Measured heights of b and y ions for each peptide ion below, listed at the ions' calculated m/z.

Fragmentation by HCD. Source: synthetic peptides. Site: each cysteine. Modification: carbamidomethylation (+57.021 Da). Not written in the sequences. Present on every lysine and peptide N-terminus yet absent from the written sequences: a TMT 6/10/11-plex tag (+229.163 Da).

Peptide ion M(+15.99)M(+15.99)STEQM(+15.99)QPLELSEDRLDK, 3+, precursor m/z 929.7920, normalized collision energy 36
m/z = 376.276 height = 88 ann = y1
m/z = 377.206 height = 15 ann = b1
m/z = 380.748 height = 100 ann = y4^2+
m/z = 438.261 height = 27 ann = y5^2+
m/z = 491.303 height = 15 ann = y2
m/z = 502.782 height = 8 ann = y6^2+
m/z = 546.298 height = 8 ann = y7^2+
m/z = 602.840 height = 42 ann = y8^2+
m/z = 604.387 height = 19 ann = y3
m/z = 667.362 height = 8 ann = y9^2+
m/z = 712.321 height = 4 ann = b4
m/z = 760.488 height = 15 ann = y4
m/z = 772.430 height = 58 ann = y11^2+
m/z = 836.459 height = 15 ann = y12^2+
m/z = 875.515 height = 4 ann = y5
m/z = 969.422 height = 8 ann = b6
m/z = 974.006 height = 4 ann = y14^2+
m/z = 1004.557 height = 4 ann = y6
m/z = 1038.528 height = 8 ann = y15^2+
m/z = 1089.052 height = 8 ann = y16^2+
m/z = 1091.589 height = 15 ann = y7
m/z = 1132.568 height = 4 ann = y17^2+
m/z = 1204.673 height = 15 ann = y8
m/z = 1333.716 height = 12 ann = y9
m/z = 1446.800 height = 4 ann = y10
m/z = 1543.853 height = 27 ann = y11

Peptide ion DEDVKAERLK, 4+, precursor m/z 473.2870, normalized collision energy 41
m/z = 323.234 height = 24 ann = y3^2+
m/z = 345.197 height = 16 ann = b1
m/z = 376.276 height = 100 ann = y1
m/z = 423.274 height = 6 ann = y5^2+
m/z = 434.627 height = 43 ann = y7^3+
m/z = 467.929 height = 13 ann = b8^3+
m/z = 474.240 height = 17 ann = b2
m/z = 489.360 height = 35 ann = y2
m/z = 515.984 height = 20 ann = y9^3+
m/z = 523.300 height = 34 ann = b5^2+
m/z = 558.819 height = 16 ann = b6^2+
m/z = 589.267 height = 66 ann = b3
m/z = 623.340 height = 18 ann = b7^2+

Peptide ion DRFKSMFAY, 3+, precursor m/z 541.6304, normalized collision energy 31
m/z = 182.081 height = 100 ann = y1
m/z = 251.153 height = 17 ann = b2^2+
m/z = 253.118 height = 48 ann = y2
m/z = 345.197 height = 35 ann = b1
m/z = 612.352 height = 30 ann = b6^2+
m/z = 639.847 height = 65 ann = y8^2+
m/z = 685.886 height = 87 ann = b7^2+
m/z = 721.405 height = 57 ann = b8^2+

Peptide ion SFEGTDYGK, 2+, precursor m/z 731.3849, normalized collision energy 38
m/z = 317.202 height = 63 ann = b1
m/z = 376.276 height = 31 ann = y1
m/z = 433.297 height = 44 ann = y2
m/z = 464.271 height = 28 ann = b2
m/z = 593.313 height = 48 ann = b3
m/z = 596.361 height = 100 ann = y3
m/z = 650.335 height = 13 ann = b4
m/z = 711.387 height = 16 ann = y4
m/z = 751.382 height = 10 ann = b5
m/z = 812.435 height = 9 ann = y5
m/z = 866.409 height = 69 ann = b6
m/z = 869.457 height = 30 ann = y6
m/z = 998.499 height = 10 ann = y7
m/z = 1029.473 height = 9 ann = b7
m/z = 1086.494 height = 6 ann = b8
m/z = 1145.568 height = 10 ann = y8

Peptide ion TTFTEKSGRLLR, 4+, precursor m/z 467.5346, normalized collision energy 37
m/z = 175.119 height = 88 ann = y1
m/z = 288.203 height = 13 ann = y2
m/z = 307.708 height = 5 ann = y5^2+
m/z = 331.218 height = 22 ann = b1
m/z = 351.224 height = 5 ann = y6^2+
m/z = 353.571 height = 52 ann = y7^3+
m/z = 401.287 height = 32 ann = y3
m/z = 430.268 height = 7 ann = y9^3+
m/z = 432.266 height = 100 ann = b2
m/z = 479.291 height = 13 ann = y10^3+
m/z = 489.617 height = 22 ann = b9^3+
m/z = 512.974 height = 27 ann = y11^3+
m/z = 527.312 height = 8 ann = b10^3+
m/z = 529.853 height = 13 ann = y7^2+
m/z = 565.006 height = 53 ann = b11^3+
m/z = 579.334 height = 67 ann = b3
m/z = 583.845 height = 15 ann = b6^2+
m/z = 594.375 height = 7 ann = y8^2+
m/z = 644.899 height = 10 ann = y9^2+
m/z = 655.871 height = 12 ann = b8^2+
m/z = 680.382 height = 33 ann = b4
m/z = 701.442 height = 5 ann = y6
m/z = 718.433 height = 15 ann = y10^2+
m/z = 733.922 height = 5 ann = b9^2+
m/z = 768.957 height = 35 ann = y11^2+
m/z = 809.424 height = 30 ann = b5

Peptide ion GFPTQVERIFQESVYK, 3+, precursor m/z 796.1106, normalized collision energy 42
m/z = 287.192 height = 90 ann = b1
m/z = 376.276 height = 100 ann = y1
m/z = 434.260 height = 99 ann = b2
m/z = 531.313 height = 5 ann = b3
m/z = 539.339 height = 66 ann = y2
m/z = 572.819 height = 17 ann = b8^2+
m/z = 629.361 height = 4 ann = b9^2+
m/z = 632.361 height = 19 ann = b4
m/z = 638.407 height = 17 ann = y3
m/z = 699.901 height = 17 ann = y9^2+
m/z = 725.440 height = 33 ann = y4
m/z = 760.419 height = 54 ann = b5
m/z = 766.925 height = 6 ann = b11^2+
m/z = 831.446 height = 21 ann = b12^2+
m/z = 854.482 height = 21 ann = y5
m/z = 859.488 height = 25 ann = b6
m/z = 874.962 height = 13 ann = b13^2+
m/z = 977.036 height = 30 ann = y14^2+
m/z = 982.541 height = 9 ann = y6
m/z = 988.530 height = 14 ann = b7
m/z = 1129.609 height = 19 ann = y7
m/z = 1242.693 height = 5 ann = y8

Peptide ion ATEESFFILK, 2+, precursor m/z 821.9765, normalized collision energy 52
m/z = 301.207 height = 100 ann = b1
m/z = 376.276 height = 37 ann = y1
m/z = 402.255 height = 49 ann = b2
m/z = 489.360 height = 16 ann = y2
m/z = 531.298 height = 60 ann = b3
m/z = 602.444 height = 4 ann = y3
m/z = 660.340 height = 56 ann = b4
m/z = 747.372 height = 44 ann = b5
m/z = 749.512 height = 2 ann = y4
m/z = 894.441 height = 8 ann = b6
m/z = 1041.509 height = 1 ann = b7

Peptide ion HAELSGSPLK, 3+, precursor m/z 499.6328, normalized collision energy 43
m/z = 184.118 height = 8 ann = b1^2+
m/z = 219.637 height = 10 ann = b2^2+
m/z = 284.158 height = 36 ann = b3^2+
m/z = 293.710 height = 15 ann = y3^2+
m/z = 340.700 height = 8 ann = b4^2+
m/z = 367.229 height = 63 ann = b1
m/z = 376.276 height = 100 ann = y1
m/z = 384.216 height = 4 ann = b5^2+
m/z = 412.727 height = 3 ann = b6^2+
m/z = 438.266 height = 42 ann = b2
m/z = 489.360 height = 69 ann = y2
m/z = 567.309 height = 76 ann = b3
m/z = 586.413 height = 46 ann = y3
m/z = 673.445 height = 3 ann = y4
m/z = 680.393 height = 11 ann = b4
m/z = 730.466 height = 4 ann = y5
m/z = 767.425 height = 5 ann = b5
m/z = 817.498 height = 2 ann = y6
m/z = 824.446 height = 4 ann = b6
m/z = 911.478 height = 1 ann = b7

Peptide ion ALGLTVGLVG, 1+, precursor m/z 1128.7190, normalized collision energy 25
m/z = 301.207 height = 7 ann = b1
m/z = 414.291 height = 13 ann = b2
m/z = 471.313 height = 8 ann = b3
m/z = 584.397 height = 28 ann = b4
m/z = 685.445 height = 40 ann = b5
m/z = 784.513 height = 59 ann = b6
m/z = 828.519 height = 4 ann = y9
m/z = 841.534 height = 31 ann = b7
m/z = 954.619 height = 80 ann = b8
m/z = 1053.687 height = 100 ann = b9

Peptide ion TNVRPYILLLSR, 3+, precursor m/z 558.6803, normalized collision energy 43
m/z = 175.119 height = 100 ann = y1
m/z = 262.151 height = 10 ann = y2
m/z = 301.205 height = 3 ann = y5^2+
m/z = 331.218 height = 26 ann = b1
m/z = 350.719 height = 25 ann = b4^2+
m/z = 375.235 height = 11 ann = y3
m/z = 445.261 height = 60 ann = b2
m/z = 480.777 height = 18 ann = b6^2+
m/z = 487.805 height = 3 ann = y8^2+
m/z = 488.319 height = 24 ann = y4
m/z = 537.319 height = 36 ann = b7^2+
m/z = 544.329 height = 30 ann = b3
m/z = 565.856 height = 3 ann = y9^2+
m/z = 593.861 height = 57 ann = b8^2+
m/z = 601.403 height = 37 ann = y5
m/z = 615.390 height = 4 ann = y10^2+
m/z = 650.403 height = 27 ann = b9^2+
m/z = 672.411 height = 6 ann = y11^2+
m/z = 706.945 height = 6 ann = b10^2+
m/z = 714.487 height = 20 ann = y6
m/z = 750.461 height = 11 ann = b11^2+
m/z = 877.551 height = 10 ann = y7
m/z = 960.546 height = 2 ann = b6
m/z = 974.603 height = 44 ann = y8
m/z = 1186.715 height = 2 ann = b8